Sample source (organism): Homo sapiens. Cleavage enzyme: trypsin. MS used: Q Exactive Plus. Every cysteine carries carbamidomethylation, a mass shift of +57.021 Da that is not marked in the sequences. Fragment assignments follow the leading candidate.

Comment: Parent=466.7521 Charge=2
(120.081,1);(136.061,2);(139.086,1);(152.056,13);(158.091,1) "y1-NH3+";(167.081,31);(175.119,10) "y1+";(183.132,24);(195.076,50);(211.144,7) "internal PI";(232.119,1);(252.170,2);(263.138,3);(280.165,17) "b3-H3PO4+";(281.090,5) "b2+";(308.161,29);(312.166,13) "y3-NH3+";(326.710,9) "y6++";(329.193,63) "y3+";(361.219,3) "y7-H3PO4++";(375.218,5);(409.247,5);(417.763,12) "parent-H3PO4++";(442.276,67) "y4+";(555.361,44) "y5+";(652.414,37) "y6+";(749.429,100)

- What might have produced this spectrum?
  LS[Phospho]PILPGR
Confidence in the match: 99%

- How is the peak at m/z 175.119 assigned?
  The peak at m/z 175.119 is y1+: the last residue (R), charge 1+.

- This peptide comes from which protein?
  Rho guanine nucleotide exchange factor 18 (ARHGEF18, Q6ZSZ5), residues 1290 to 1297.

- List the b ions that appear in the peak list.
  b2.